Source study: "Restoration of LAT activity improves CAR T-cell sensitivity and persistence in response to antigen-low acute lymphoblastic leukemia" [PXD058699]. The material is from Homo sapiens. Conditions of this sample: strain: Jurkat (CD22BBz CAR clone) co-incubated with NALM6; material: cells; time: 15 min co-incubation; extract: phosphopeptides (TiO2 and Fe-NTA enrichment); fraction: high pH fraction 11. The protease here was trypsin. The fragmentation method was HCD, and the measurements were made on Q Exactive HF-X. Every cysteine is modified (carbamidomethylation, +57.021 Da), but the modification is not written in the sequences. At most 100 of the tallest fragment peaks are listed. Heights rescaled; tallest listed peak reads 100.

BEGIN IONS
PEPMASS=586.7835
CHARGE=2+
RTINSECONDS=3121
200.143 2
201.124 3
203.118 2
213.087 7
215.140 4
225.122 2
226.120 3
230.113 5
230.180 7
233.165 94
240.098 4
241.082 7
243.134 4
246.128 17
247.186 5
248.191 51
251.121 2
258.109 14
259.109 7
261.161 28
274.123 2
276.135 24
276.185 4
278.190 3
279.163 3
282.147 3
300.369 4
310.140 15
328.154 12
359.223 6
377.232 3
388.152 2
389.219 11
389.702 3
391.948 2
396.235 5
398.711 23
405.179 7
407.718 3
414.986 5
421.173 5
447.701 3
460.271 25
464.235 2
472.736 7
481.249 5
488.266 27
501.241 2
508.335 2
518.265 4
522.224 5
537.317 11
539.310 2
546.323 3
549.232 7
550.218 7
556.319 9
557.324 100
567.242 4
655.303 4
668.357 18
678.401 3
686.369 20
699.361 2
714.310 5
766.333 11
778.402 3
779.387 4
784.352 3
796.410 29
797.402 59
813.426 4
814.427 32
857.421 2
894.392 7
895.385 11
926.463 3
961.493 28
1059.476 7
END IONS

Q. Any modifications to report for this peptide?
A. Yes, the peptide is modified: phosphorylation on T6 and a SILAC label on K9.

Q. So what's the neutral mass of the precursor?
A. Computed: 1171.552 Da. Method: (m/z − 1.00728) × 2.

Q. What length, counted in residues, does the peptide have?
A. The peptide has 9 residues.

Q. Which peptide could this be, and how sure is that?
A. {"IFQEPT(+79.97)EPK(+4.03)": "99%"}

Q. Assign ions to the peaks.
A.
- 557.324: y5-H3PO4
- 233.165: a2
- 248.191: y2
- 814.427: y7-H3PO4
- 961.493: y8-H3PO4
- 261.161: b2
- 460.271: y4-H3PO4
- 276.135: internal-FQ
- 686.369: y6-H3PO4
- 258.109: internal-QE
- 328.154: y5++
- 766.333: y6-H2O
- 895.385: y7-NH3
- 389.219: b3
- 405.179: internal-FQE
- 230.180: y2-H2O
- 1059.476: y8
- 894.392: y7-H2O
- 359.223: y3-H2O
- 230.113: internal-QE-CO
- 481.249: y8-H3PO4++
- 240.098: internal-QE-H2O
- 655.303: y5
- 518.265: b4
- 447.701: y7-H2O++
- 377.232: y3
- 279.163: y5-H3PO4++
- 784.352: y6
- 407.718: y7-H3PO4++
- 501.241: b4-NH3

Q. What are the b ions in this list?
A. b2, b3 and b4.

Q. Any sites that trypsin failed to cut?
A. Missed cleavages: none.

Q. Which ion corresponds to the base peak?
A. The ion y5-H3PO4 gives the peak at m/z 557.324; it corresponds to the last 5 residues (PTEPK), charge 1+ after loss of phosphoric acid.

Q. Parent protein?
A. Ribonucleoside-diphosphate reductase subunit M2 (RRM2, P31350), residues 51 to 59.